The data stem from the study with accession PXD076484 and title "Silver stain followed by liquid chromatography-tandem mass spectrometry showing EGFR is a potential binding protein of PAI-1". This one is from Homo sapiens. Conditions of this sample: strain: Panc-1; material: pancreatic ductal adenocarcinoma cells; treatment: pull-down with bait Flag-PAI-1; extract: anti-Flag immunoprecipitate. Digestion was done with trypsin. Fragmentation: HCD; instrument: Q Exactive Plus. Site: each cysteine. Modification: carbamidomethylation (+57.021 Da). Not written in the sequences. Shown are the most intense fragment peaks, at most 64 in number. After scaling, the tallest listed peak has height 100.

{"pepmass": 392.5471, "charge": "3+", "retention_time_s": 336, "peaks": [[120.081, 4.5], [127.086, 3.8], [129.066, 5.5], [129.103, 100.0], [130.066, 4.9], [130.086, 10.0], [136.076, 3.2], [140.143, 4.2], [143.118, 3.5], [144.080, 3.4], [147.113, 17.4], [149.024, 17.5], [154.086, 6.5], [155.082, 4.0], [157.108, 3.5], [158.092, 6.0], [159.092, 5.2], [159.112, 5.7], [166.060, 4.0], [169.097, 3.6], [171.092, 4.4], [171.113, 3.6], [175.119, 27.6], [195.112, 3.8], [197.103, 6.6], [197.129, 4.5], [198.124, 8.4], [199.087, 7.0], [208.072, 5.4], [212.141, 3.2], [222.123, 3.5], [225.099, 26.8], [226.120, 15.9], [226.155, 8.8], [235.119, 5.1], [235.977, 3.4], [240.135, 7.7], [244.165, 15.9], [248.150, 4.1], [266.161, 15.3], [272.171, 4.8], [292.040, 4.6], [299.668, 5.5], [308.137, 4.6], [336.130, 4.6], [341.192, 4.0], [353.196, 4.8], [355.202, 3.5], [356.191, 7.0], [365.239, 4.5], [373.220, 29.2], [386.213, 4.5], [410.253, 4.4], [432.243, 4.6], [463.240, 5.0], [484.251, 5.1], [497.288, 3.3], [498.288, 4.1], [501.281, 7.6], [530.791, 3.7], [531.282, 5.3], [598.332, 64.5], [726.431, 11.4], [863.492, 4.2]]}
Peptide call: PQSHKPQPTR
ID confidence: high
Formula: C50H82N18O15
Calculated mass: 1174.6207 Da
Matched intensity: 36%
Bonds covered: 7 of 9
Protein match: La-related protein 1 (LARP1, Q6PKG0)
Protein's organism: Homo sapiens
Cleavage: one end was not made by the enzyme
Peak labels: y1-18 (157.11); y1-17 (158.09); y1 (175.12); a2 (198.12); b2 (226.12); y5^2+ (299.67); internal SHK (353.20); y3-18 (355.20); y3-17 (356.19); y3 (373.22); y7^2+ (432.24); y4-17 (484.25); y4 (501.28); y9-18^2+ (530.79); y9-17^2+ (531.28); y5 (598.33); y6 (726.43); y7 (863.49)